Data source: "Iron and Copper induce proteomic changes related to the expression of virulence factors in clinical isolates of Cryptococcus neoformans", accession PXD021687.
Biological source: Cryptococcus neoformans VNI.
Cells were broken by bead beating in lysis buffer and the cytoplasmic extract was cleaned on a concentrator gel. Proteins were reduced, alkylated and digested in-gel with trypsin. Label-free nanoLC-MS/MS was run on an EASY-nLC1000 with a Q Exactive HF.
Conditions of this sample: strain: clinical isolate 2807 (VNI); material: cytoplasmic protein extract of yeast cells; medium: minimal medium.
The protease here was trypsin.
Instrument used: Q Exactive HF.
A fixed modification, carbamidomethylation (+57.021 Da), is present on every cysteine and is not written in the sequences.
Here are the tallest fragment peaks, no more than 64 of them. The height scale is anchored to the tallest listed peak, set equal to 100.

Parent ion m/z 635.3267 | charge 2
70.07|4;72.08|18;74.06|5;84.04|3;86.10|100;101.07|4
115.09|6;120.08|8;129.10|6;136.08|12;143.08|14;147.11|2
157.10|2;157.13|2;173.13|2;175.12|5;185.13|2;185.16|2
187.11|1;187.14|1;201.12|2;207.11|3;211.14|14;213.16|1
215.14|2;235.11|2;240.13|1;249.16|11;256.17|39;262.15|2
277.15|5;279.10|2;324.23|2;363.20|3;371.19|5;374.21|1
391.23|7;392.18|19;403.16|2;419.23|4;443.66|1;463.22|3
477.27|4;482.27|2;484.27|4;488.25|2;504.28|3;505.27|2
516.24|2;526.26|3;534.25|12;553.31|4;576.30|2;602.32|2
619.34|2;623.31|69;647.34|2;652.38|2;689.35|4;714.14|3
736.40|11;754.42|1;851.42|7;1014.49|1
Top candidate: AALYDIPYTSR (99%)
Mods: none; Formula: C58H88N14O18; Theoretical neutral mass: 1268.6401 Da; Precursor error: -1.0 ppm; Bond coverage: 9 of 10; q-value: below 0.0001; Protein match: Glutamate decarboxylase (CNAG_05260, J9VJW5); Neutral mass: 1268.639 Da
Ions assigned: 70.07 (immonium P), 74.06 (immonium T), 86.10 (immonium L/I), 115.09 (a2), 136.08 (immonium Y), 143.08 (b2), 157.13 (internal AL-CO), 175.12 (y1), 185.13 (internal AL), 211.14 (internal IP), 249.16 (internal LY-CO), 256.17 (b3), 262.15 (y2), 277.15 (internal LY), 279.10 (internal YD), 363.20 (y3), 374.21 (internal IPY), 391.23 (a4), 392.18 (internal LYD), 419.23 (b4), 463.22 (internal ALYD), 505.27 (internal LYDI), 516.24 (b5-H2O), 526.26 (y4), 534.25 (b5), 619.34 (a6), 623.31 (y5), 647.34 (b6), 736.40 (y6), 851.42 (y7), 1014.49 (y8)